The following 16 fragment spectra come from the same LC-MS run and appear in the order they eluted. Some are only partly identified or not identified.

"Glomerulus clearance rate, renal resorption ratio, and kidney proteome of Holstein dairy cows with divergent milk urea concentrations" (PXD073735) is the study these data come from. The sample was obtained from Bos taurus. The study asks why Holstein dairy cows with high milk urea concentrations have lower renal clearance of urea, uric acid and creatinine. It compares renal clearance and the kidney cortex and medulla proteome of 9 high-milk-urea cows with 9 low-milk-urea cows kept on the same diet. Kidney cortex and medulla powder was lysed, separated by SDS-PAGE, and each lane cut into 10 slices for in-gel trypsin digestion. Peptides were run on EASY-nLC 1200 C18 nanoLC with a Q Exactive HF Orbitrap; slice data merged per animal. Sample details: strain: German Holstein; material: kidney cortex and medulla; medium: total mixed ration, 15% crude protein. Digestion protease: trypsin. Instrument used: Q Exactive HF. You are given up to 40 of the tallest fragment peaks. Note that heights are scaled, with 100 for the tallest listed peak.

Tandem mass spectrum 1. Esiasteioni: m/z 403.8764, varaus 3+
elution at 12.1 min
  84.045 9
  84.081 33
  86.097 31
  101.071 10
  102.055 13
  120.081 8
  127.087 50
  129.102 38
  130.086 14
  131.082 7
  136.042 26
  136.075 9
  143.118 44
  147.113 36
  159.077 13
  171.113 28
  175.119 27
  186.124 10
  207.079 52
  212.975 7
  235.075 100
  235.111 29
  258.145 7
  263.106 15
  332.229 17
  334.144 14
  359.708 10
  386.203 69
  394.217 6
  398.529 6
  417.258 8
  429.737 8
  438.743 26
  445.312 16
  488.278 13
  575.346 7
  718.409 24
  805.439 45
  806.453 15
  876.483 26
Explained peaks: imm E-H2O at 84.045 | imm K-NH3 at 84.081 | imm L/I at 86.097 | imm E at 102.055 | y1-H2O at 129.102 | y1-NH3 at 130.086 | AS-CO internal at 131.082 | VA-CO internal at 143.118 | y1 at 147.113 | AS internal at 159.077 | VA internal at 171.113 | GK internal at 186.124 | a2 at 207.079 | b2 at 235.075 | M(+31.99)V-CO internal at 235.111 | VAS internal at 258.145 | M(+31.99)V internal at 263.106 | y3 at 332.229 | b3 at 334.144 | y7++ at 359.708 | y8-H2O++ at 394.217 | y9-H2O++ at 429.737 | y9++ at 438.743 | y4 at 445.312 | y10++ at 488.278 | y7 at 718.409 | y8 at 805.439 | y9 at 876.483
Assignment: AM(+31.99)VASGSELGKK - 85%
Theoretical neutral mass: 1208.6071 Da
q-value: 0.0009

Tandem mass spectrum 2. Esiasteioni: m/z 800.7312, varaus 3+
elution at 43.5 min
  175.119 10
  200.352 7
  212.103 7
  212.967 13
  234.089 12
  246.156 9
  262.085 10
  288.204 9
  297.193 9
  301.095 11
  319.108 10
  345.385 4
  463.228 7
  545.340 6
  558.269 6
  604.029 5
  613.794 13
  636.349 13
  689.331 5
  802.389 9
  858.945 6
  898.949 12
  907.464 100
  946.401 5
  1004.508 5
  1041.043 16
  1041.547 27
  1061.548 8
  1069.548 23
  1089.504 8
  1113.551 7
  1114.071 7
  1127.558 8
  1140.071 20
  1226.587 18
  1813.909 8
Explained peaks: y1 at 175.119 | GPG internal at 212.103 | a2 at 234.089 | b2 at 262.085 | y2 at 288.204 | b3-H2O at 301.095 | b3 at 319.108 | y4 at 545.340 | y10++ at 613.794 | y13++ at 802.389 | y14++ at 858.945 | y15-NH3++ at 898.949 | y15++ at 907.464 | y18++ at 1041.043 | y18++ 13C at 1041.547 | y19++ at 1069.548 | y10 at 1226.587 | y15 at 1813.909
Assignment: C(+71.04)SGPGLPLYTLHNSNNDKELR at M+1 - 90%
Theoretical neutral mass: 2398.1699 Da
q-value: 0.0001

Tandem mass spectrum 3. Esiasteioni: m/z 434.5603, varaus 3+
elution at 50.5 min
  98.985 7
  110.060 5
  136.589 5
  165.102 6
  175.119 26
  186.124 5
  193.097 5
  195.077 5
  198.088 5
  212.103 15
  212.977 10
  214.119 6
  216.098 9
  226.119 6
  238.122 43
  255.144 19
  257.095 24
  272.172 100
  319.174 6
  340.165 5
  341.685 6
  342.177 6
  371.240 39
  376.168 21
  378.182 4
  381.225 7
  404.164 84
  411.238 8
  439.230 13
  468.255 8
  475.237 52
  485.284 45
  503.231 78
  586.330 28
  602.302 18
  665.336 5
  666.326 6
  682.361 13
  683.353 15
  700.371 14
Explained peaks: y2++ at 136.589 | y1 at 175.119 | y3++ at 186.124 | NT-H2O internal at 198.088 | VN internal at 214.119 | NT internal at 216.098 | y2-NH3 at 255.144 | b2 at 257.095 | y2 at 272.172 | y6-H2O++ at 341.685 | y6-NH3++ at 342.177 | y3 at 371.240 | a3 at 376.168 | MFV internal at 378.182 | b3 at 404.164 | y4-NH3 at 468.255 | a4 at 475.237 | y4 at 485.284 | b4 at 503.231 | y5 at 586.330 | b5 at 602.302 | y6-H2O at 682.361 | y6-NH3 at 683.353 | y6 at 700.371
Assignment: (+27.99)-PMFVVNTNVPR - 90%
Theoretical neutral mass: 1300.6598 Da
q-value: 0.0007

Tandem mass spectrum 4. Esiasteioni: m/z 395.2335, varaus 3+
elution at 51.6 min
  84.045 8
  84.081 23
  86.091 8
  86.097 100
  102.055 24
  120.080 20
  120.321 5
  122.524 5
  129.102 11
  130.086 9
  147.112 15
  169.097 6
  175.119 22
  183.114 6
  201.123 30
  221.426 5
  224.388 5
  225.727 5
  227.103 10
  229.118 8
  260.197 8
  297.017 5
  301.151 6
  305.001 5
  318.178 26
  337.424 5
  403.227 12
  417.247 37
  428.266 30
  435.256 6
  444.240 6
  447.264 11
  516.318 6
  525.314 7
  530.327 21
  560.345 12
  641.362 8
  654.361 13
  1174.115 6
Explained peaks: imm E-H2O at 84.045 | imm K-NH3 at 84.081 | imm L/I at 86.097 | imm E at 102.055 | y1 at 175.119 | PE internal at 227.103 | y2-NH3 at 301.151 | y2 at 318.178 | y3 at 417.247 | b3 at 428.266 | y7++ at 435.256 | b4 at 525.314 | y4 at 530.327 | y5-H2O at 641.362 | b5 at 654.361
Assignment: KWLPELVE(+14.02)R - 90%
Theoretical neutral mass: 1182.6761 Da
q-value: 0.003

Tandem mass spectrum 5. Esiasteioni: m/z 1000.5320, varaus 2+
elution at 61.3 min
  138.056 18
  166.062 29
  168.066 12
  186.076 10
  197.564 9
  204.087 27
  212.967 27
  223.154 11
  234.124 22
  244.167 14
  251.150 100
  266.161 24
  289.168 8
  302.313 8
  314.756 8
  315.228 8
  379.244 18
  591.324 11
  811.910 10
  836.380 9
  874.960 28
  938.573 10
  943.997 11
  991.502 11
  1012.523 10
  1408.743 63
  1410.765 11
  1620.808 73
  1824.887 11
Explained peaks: a2 at 223.154 | b2 at 251.150 | HK internal at 266.161 | b3 at 379.244 | b5 at 591.324 | y14++ at 874.960 | precursor-NH3++ at 991.502 | y8 at 1012.523 | y11 at 1408.743 | y13 at 1620.808
Assignment: IHKPDPWLSQFLAQYR at M+1 - 90%
Theoretical neutral mass: 1998.0476 Da
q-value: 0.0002

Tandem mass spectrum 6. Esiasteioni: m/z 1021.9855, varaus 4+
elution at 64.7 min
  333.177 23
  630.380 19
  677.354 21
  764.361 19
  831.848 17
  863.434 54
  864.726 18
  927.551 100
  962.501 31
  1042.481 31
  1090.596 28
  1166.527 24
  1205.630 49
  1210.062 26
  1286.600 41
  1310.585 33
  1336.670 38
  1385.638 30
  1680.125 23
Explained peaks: y3 at 333.177 | y6 at 630.380 | y9 at 927.551 | b19++ at 1042.481 | y10 at 1090.596 | y11 at 1205.630 | b22++ at 1210.062 | b24++ at 1310.585 | y12 at 1336.670
Assignment: LGGLVQPHDGQC(+71.04)HLNEANEYTASNQMDYPSLALLGEK at M+1 - 85%
Theoretical neutral mass: 4082.9102 Da
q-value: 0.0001

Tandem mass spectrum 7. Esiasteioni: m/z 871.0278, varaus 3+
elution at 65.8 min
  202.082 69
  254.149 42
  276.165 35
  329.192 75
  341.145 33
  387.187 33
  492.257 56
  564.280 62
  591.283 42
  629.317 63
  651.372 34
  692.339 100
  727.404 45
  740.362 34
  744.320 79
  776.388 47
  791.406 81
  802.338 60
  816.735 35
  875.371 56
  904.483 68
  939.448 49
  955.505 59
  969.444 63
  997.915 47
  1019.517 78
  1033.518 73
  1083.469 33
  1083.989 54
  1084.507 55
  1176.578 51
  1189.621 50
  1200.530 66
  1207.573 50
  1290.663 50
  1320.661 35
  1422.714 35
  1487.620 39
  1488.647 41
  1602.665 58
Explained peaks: b2 at 202.082 | y3 at 329.192 | y4 at 492.257 | y5 at 629.317 | y12++ at 744.320 | y6 at 776.388 | y14++ at 875.371 | y7 at 939.448 | y16++ at 997.915 | y9 at 1200.530 | y13 at 1602.665
Assignment: NSEDGLNMFDGTESC(+71.04)YFHYGPR at M+1 - 98%
Theoretical neutral mass: 2609.0587 Da
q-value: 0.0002

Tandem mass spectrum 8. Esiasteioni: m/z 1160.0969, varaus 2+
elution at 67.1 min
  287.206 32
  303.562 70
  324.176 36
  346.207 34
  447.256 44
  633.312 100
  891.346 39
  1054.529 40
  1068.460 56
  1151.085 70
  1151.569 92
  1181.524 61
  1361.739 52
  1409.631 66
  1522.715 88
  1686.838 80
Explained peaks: y3 at 346.207 | y4 at 447.256 | y6 at 633.312 | y10 at 1068.460 | precursor-H2O++ at 1151.085 | precursor-NH3++ at 1151.569 | y11 at 1181.524 | y13 at 1409.631 | y14 at 1522.715 | b17 at 1686.838
Assignment: LVGQGATAVLLDLPNSDGETQAK and a sodium ion in place of a proton (+21.982 Da), position not fixed by the fragments - 40%

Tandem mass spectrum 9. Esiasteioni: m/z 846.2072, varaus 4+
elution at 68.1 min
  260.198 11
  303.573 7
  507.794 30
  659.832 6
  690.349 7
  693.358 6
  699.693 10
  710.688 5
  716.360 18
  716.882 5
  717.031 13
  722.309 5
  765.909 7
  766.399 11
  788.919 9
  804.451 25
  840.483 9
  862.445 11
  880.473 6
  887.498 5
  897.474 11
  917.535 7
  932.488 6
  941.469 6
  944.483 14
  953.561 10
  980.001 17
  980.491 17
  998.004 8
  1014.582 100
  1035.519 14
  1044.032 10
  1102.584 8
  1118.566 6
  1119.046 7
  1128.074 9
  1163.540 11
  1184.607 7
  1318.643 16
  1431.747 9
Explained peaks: y10++ at 507.794 | y8 at 804.451 | b8 at 840.483 | b16++ at 897.474 | y9 at 917.535 | b17-NH3++ at 932.488 | b9 at 953.561 | b18++ at 998.004 | y10 at 1014.582 | b21-H2O++ at 1118.566 | b21-NH3++ at 1119.046
Assignment: VLKEAEAVIPDHC(+71.04)VFASNTSALPIGEIATVSK at M+1 - 55%

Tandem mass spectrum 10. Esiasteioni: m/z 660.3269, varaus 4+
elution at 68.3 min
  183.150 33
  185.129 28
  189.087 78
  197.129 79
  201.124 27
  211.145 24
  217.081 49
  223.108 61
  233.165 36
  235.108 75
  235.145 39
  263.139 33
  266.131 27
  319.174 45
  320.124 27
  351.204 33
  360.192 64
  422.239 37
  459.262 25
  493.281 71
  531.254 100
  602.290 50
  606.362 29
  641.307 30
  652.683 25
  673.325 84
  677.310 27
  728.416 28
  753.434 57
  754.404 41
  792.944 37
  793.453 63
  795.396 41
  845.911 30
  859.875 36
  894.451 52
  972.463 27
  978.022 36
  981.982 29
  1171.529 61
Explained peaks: a2 at 189.087 | b2 at 217.081 | y3 at 351.204 | PVY internal at 360.192 | y4 at 422.239 | PVYV internal at 459.262 | y5 at 493.281 | y6 at 606.362 | y7 at 753.434 | y14++ at 795.396 | y15++ at 845.911 | y16++ at 894.451 | y18-H2O++ at 972.463
Assignment: DTPVYVSSPTWENHNGVFIAAGFK at M+2 - 90%
Theoretical neutral mass: 2635.2707 Da
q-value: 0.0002

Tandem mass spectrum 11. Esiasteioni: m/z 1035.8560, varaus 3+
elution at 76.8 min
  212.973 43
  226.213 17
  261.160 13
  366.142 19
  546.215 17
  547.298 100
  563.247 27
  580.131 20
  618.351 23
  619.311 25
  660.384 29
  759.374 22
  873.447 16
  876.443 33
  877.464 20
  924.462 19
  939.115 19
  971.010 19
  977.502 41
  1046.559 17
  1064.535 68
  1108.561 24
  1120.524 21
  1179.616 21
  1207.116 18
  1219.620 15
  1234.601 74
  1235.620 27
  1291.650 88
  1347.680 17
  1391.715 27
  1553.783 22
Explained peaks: IF internal at 261.160 | b5-NH3 at 546.215 | y4 at 547.298 | b5 at 563.247 | y5 at 660.384 | b7-H2O at 759.374 | b8-NH3 at 873.447 | y7 at 876.443 | y24+++ at 924.462 | y8 at 977.502 | y9 at 1064.535 | y12 at 1291.650 | y14 at 1553.783
Assignment: LGYNDITIFEKQEYVGGISTSEIPQFR at M+1 - 40%; LGYNDITIFEKQEYVGGLSTSEIPQFR at M+1 - 40%

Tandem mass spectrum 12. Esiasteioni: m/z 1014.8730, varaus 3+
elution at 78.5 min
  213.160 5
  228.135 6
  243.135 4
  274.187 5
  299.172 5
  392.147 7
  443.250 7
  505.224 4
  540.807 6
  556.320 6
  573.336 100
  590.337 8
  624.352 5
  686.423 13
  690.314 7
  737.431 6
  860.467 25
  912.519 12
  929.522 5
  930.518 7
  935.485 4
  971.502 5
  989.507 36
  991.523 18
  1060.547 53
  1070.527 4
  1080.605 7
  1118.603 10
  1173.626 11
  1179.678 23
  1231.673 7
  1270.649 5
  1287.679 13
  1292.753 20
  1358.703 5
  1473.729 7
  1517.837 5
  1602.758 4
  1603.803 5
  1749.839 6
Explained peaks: VI internal at 213.160 | NL internal at 228.135 | LE internal at 243.135 | y2 at 274.187 | ANL internal at 299.172 | FED internal at 392.147 | b4 at 443.250 | b11++ at 540.807 | y5 at 573.336 | b12++ at 590.337 | y6 at 686.423 | y7 at 860.467 | b9 at 912.519 | y8-H2O at 971.502 | y8 at 989.507 | b19++ at 991.523 | y9 at 1060.547 | b11 at 1080.605 | y10 at 1173.626 | b12 at 1179.678 | y11-NH3 at 1270.649 | y11 at 1287.679 | b13 at 1292.753 | y12 at 1358.703 | y13 at 1473.729 | y14 at 1602.758 | y15 at 1749.839
Assignment: LSLELGGKNPAVIFEDANLAEC(+71.04)IPTTVR at M+1 - 99%
Theoretical neutral mass: 3040.5903 Da
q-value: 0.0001

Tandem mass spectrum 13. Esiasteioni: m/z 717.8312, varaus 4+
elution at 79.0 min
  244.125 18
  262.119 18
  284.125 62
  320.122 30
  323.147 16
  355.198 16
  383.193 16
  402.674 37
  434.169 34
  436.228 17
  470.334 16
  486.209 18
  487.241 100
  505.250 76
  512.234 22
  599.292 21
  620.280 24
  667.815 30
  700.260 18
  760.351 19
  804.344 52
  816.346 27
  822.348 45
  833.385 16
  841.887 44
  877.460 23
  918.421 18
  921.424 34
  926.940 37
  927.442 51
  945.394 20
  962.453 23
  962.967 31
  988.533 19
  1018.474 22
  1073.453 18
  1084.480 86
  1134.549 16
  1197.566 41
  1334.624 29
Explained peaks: FN internal at 262.119 | PAD internal at 284.125 | b3 at 320.122 | GQH internal at 323.147 | PADV internal at 383.193 | y5-H2O++ at 402.674 | b4 at 434.169 | GQHL internal at 436.228 | YGQH internal at 486.209 | PADVE internal at 512.234 | y8++ at 599.292 | y9++ at 667.815 | b7-NH3 at 700.260 | y11++ at 760.351 | y5-H2O at 804.344 | b8 at 816.346 | y5 at 822.348 | y12-NH3++ at 833.385 | y12++ at 841.887 | y23+++ at 918.421 | y6 at 921.424 | y14++ at 926.940 | y14++ 13C at 927.442 | b9 at 945.394 | y15++ at 962.453 | y16-NH3++ at 1018.474 | b11 at 1073.453 | y7 at 1084.480 | y8 at 1197.566 | y9 at 1334.624
Assignment: DGFNPADVEAGLYGQHLYVW(+31.99)DWQR - 45%; DGFNPADVEAGLYGQHLYVWDW(+31.99)QR - 40%

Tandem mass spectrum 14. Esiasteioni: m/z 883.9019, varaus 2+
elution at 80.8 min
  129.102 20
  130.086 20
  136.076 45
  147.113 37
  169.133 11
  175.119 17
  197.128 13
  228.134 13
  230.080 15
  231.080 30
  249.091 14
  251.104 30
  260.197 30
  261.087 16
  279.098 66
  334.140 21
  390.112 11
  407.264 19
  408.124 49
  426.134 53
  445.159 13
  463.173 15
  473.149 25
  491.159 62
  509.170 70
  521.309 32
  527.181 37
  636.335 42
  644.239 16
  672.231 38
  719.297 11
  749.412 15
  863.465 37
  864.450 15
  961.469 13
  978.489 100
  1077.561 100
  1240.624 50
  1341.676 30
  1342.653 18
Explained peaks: y1-H2O at 129.102 | y1-NH3 at 130.086 | imm Y at 136.076 | y1 at 147.113 | NI internal at 228.134 | DN internal at 230.080 | M(+15.99)T-H2O internal at 231.080 | M(+15.99)T internal at 249.091 | a2 at 251.104 | y2 at 260.197 | b2-H2O at 261.087 | b2 at 279.098 | y3 at 407.264 | b3-H2O at 408.124 | b3 at 426.134 | b4-H2O at 509.170 | y4 at 521.309 | b4 at 527.181 | y5 at 636.335 | b5-H2O at 672.231 | y6 at 749.412 | y7 at 863.465 | y8-NH3 at 961.469 | y8 at 978.489 | y9 at 1077.561 | y10 at 1240.624 | y11 at 1341.676
Assignment: (+27.99)-SYM(+15.99)TYVDNIDNFLK - 85%
Theoretical neutral mass: 1765.7869 Da
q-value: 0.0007

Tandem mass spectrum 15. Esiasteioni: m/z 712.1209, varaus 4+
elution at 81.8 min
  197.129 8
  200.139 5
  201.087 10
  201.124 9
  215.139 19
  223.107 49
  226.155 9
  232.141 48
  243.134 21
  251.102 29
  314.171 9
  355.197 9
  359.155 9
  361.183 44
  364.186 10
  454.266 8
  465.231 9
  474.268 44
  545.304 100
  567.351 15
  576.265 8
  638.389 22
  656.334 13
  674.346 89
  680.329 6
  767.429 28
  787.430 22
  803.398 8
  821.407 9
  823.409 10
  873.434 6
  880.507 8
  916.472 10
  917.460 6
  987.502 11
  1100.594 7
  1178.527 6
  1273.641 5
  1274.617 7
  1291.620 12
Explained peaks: LT-H2O internal at 197.129 | AE internal at 201.087 | LT internal at 215.139 | a2 at 223.107 | PK internal at 226.155 | y2 at 232.141 | EL internal at 243.134 | b2 at 251.102 | LAE internal at 314.171 | PKE internal at 355.197 | TEQ internal at 359.155 | y3 at 361.183 | b3 at 364.186 | DLPK internal at 454.266 | b4 at 465.231 | y4 at 474.268 | y5 at 545.304 | PKEVL internal at 567.351 | b5-H2O at 576.265 | PKEVLA internal at 638.389 | y6-H2O at 656.334 | y6 at 674.346 | y7 at 787.430 | b7-H2O at 803.398 | b7 at 821.407 | b14++ at 823.409 | y8 at 916.472 | y9 at 987.502 | y10 at 1100.594 | b10 at 1178.527 | b11 at 1291.620
Assignment: SYLTEQVNQDLPKEVLAELEALEGR at M+1 - 99%
Theoretical neutral mass: 2843.4553 Da
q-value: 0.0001

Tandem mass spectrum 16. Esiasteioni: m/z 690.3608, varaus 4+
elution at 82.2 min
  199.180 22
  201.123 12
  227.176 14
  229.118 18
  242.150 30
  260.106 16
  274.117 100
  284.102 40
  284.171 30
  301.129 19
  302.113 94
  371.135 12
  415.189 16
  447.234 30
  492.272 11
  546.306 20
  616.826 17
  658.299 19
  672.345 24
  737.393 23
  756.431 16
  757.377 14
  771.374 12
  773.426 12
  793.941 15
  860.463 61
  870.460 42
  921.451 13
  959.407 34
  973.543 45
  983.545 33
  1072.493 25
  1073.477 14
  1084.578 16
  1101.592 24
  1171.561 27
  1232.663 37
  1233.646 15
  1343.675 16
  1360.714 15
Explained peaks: LL-CO internal at 199.180 | IS internal at 201.123 | LL internal at 227.176 | DI internal at 229.118 | LQ internal at 242.150 | QM internal at 260.106 | a2 at 274.117 | b2-H2O at 284.102 | y2 at 284.171 | YH internal at 301.129 | b2 at 302.113 | y3 at 447.234 | y4 at 546.306 | y10++ at 616.826 | y11-NH3++ at 672.345 | y12++ at 737.393 | y6 at 773.426 | y13++ at 793.941 | y7 at 860.463 | b8 at 959.407 | y8 at 973.543 | b9 at 1072.493 | y9-NH3 at 1084.578 | y9 at 1101.592 | b10 at 1171.561 | y11-NH3 at 1343.675 | y11 at 1360.714
Assignment: DWLADDKDIVLLQMQISNLVYHK at M+1 - 99%
Theoretical neutral mass: 2756.4207 Da
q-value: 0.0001